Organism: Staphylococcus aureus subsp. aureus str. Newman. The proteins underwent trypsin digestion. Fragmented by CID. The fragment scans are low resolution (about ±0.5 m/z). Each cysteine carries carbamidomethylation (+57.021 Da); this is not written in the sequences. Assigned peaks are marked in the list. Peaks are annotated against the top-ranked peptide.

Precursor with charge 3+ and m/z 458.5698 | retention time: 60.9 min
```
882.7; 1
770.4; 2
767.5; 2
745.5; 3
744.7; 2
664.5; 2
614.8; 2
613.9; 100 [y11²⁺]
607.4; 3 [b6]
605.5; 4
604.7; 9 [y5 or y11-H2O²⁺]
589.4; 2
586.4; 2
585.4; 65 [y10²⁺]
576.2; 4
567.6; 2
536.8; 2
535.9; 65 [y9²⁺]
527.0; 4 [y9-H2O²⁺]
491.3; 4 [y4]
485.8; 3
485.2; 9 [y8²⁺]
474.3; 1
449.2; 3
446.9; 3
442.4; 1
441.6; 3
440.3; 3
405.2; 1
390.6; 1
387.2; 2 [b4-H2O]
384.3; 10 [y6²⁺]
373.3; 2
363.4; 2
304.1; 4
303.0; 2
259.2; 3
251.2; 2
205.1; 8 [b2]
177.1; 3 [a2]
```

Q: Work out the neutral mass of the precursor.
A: Result 1372.688 Da; calc: (m/z − 1.00728) × 3.

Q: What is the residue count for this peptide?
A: Number of residues: 12.

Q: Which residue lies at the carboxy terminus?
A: Lysine (K).

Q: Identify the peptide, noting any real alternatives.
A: FGVTSDYLQHAK[Label:13C(6)15N(2)]
Estimated confidence: confident, 99%
Alternatives: none found

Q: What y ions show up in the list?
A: y4, y6, y8, y9, y10 and y11.

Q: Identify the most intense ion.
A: The ion at m/z 613.9 is y11²⁺, corresponding to the last 11 residues (GVTSDYLQHAK), charge 2+.

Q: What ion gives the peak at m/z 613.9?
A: You are looking at y11²⁺ at m/z 613.9, which corresponds to the last 11 residues (GVTSDYLQHAK), charge 2+.